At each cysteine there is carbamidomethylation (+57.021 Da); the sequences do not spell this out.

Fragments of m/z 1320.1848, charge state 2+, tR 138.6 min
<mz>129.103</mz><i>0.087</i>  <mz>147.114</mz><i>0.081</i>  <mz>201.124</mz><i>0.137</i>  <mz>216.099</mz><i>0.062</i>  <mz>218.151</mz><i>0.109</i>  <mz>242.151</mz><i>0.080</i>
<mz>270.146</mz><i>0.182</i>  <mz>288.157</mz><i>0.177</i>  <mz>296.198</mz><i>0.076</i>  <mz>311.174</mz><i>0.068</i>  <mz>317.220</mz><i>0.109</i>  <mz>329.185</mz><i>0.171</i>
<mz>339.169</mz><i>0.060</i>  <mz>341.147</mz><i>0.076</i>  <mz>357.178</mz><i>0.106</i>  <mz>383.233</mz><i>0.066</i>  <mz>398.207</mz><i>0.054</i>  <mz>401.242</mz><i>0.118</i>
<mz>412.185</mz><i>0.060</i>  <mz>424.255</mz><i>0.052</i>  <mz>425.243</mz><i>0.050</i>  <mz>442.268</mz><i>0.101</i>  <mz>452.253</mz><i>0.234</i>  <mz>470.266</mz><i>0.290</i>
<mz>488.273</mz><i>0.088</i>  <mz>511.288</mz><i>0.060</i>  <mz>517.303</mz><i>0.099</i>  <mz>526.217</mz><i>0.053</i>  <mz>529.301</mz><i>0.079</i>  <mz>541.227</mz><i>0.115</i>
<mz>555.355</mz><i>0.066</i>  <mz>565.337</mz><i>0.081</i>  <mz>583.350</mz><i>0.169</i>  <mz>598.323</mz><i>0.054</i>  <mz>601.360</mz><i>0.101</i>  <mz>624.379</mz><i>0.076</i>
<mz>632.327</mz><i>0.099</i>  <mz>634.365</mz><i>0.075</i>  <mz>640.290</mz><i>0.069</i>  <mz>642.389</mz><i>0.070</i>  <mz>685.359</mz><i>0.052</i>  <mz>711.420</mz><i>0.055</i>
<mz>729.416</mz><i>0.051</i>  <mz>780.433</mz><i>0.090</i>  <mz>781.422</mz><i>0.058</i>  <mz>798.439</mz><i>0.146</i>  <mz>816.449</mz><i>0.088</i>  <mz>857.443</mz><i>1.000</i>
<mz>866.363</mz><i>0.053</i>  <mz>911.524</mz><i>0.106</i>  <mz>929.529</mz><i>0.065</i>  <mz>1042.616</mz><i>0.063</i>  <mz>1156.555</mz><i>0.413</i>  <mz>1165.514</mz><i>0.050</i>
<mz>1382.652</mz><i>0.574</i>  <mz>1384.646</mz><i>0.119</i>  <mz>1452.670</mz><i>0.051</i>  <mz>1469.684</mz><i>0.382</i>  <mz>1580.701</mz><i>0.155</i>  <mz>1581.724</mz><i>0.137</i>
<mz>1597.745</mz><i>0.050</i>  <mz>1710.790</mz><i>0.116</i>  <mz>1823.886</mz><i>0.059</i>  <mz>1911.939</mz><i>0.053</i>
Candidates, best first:
1. SSLISLQSLLQSPEPSDPQDAEVAK 98%
Mods: none | Chemical formula: C113H187N29O43 | Precursor error: +8.1 ppm | Cleavages seen: 17 of 24 | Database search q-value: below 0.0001 | Protein's organism: Candida albicans | Order not shown by the fragments: S1-L3, P13-E14, P15-D17, P18-Q19, A21-E22
Peak assignments: y1 +K at 147.11 | y2 +A at 218.15 | y3 +V at 317.22 | y5 +AE at 517.30 | y6 +D at 632.33 | y8 +PQ at 857.44 | y11 +PSD at 1156.56 | y13 +PE at 1382.65 | y14 +S at 1469.68 | y15 +Q at 1597.75 | b3 +SSL at 288.16 | b4 +I at 401.24 | b5 +S at 488.27 | b6 +L at 601.36 | b7 +Q at 729.42 | b8 +S at 816.45 | b9 +L at 929.53 | b10 +L at 1042.62 | y1-H2O at 129.10 | y2-NH3 at 201.12 | y14-NH3 at 1452.67 | y15-NH3 at 1580.70 | b3-H2O at 270.15 | b4-H2O at 383.23 | b5-H2O at 470.27 | b6-H2O at 583.35 | b8-H2O at 798.44 | b9-H2O at 911.52 | int QS at 216.10 | int LQ at 242.15 | int SLQ-H2O at 311.17 | int SLQ at 329.19 | int DPQ at 341.15 | int PQDA at 412.19 | int ISLQ at 442.27 | int PEPSD at 526.22 | int PQDAE at 541.23

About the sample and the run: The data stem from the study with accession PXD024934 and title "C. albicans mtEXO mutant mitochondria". Organism: Candida albicans. Recorded for this sample: material: isolated mitochondria; extract: FASP trypsin digest. The protease here was trypsin. Recorded with HCD fragmentation (instrument: LTQ Orbitrap Elite).